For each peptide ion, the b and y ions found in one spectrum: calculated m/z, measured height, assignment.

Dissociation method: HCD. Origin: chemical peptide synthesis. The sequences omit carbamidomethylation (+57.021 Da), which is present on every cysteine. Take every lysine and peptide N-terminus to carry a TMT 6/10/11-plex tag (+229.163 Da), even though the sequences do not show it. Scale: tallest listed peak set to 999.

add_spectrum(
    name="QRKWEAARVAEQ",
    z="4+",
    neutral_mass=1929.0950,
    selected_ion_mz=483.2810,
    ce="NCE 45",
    x=[147.076, 257.669, 276.119, 291.201, 353.227, 358.229, 396.241, 419.920, 436.298, 443.599, 495.633, 514.330, 528.656, 529.337, 552.335, 593.858, 595.349, 602.326, 629.377, 664.896, 708.893, 744.400, 873.442, 1059.522, 1328.784],
    height=[999, 264, 29, 29, 118, 500, 470, 353, 59, 500, 118, 500, 88, 59, 118, 235, 88, 59, 147, 441, 29, 323, 118, 88, 29],
    annotation=["y1", "b2^2", "y2", "b3^3", "b4^3", "b1", "b5^3", "b6^3", "b3^2", "b7^3", "b8^3", "b2", "b9^3", "b4^2", "b10^3", "b5^2", "b11^3", "y5", "b6^2", "b7^2", "y10^2", "y7", "y8", "y9", "b7"]
)

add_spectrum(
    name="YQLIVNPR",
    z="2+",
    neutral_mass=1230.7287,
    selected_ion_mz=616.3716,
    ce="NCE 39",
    x=[175.119, 272.172, 386.215, 393.234, 485.283, 521.292, 598.367, 634.376, 711.451, 747.460, 839.510, 846.529, 960.572],
    height=[260, 519, 110, 430, 190, 629, 370, 999, 210, 859, 400, 509, 390],
    annotation=["y1", "y2", "y3", "b1", "y4", "b2", "y5", "b3", "y6", "b4", "y7", "b5", "b6"]
)

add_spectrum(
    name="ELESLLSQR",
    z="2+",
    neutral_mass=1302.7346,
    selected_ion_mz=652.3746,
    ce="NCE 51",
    x=[175.119, 303.178, 359.213, 390.210, 472.297, 503.294, 601.339, 616.378, 688.371, 703.410, 801.456, 945.536],
    height=[889, 110, 999, 110, 509, 70, 979, 30, 979, 110, 140, 40],
    annotation=["y1", "y2", "b1", "y3", "b2", "y4", "b3", "y5", "b4", "y6", "b5", "y8"]
)

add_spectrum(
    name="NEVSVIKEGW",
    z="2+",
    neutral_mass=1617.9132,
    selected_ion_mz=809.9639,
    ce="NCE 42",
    x=[205.097, 344.213, 473.256, 572.324, 614.887, 659.356, 679.408, 707.919, 748.419, 758.425, 861.503, 871.509, 960.572, 1047.604, 1146.672, 1275.715],
    height=[10, 400, 999, 490, 90, 889, 50, 20, 350, 519, 200, 270, 60, 120, 40, 40],
    annotation=["y1", "b1", "b2", "b3", "b7^2", "b4", "b8^2", "b9^2", "y4", "b5", "y5", "b6", "y6", "y7", "y8", "y9"]
)

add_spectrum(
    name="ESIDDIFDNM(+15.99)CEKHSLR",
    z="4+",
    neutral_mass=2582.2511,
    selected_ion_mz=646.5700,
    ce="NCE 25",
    x=[175.119, 256.651, 288.203, 359.213, 375.235, 435.280, 446.245, 473.906, 499.801, 512.248, 559.329, 561.271, 579.816, 598.966, 637.308, 653.334, 674.356, 675.650, 710.355, 737.015, 766.026, 767.869, 789.383, 803.720, 841.403, 897.945, 902.467, 955.459, 1012.972, 1036.490, 1049.535, 1164.562],
    height=[60, 30, 20, 10, 60, 30, 60, 140, 30, 80, 130, 400, 110, 120, 70, 90, 120, 40, 240, 70, 40, 709, 939, 30, 999, 40, 490, 50, 40, 20, 50, 60],
    annotation=["y1", "y4^2", "y2", "b1", "y3", "y5^2", "b2", "y9^3", "y6^2", "y10^3", "b3", "y11^3", "y7^2", "y12^3", "y13^3", "y8^2", "b4", "y14^3", "y9^2", "b14^3", "b15^3", "y10^2", "b5", "b16^3", "y11^2", "y12^2", "b6", "y13^2", "y14^2", "b13^2", "b7", "b8"]
)

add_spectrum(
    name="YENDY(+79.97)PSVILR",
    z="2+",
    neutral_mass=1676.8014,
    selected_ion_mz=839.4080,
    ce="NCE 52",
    x=[175.119, 288.203, 393.234, 401.287, 500.355, 522.276, 587.388, 636.319, 684.440, 751.346, 927.470, 994.376],
    height=[999, 230, 410, 120, 60, 290, 30, 150, 80, 949, 20, 60],
    annotation=["y1", "y2", "b1", "y3", "y4", "b2", "y5", "b3", "y6", "b4", "y7", "b5"]
)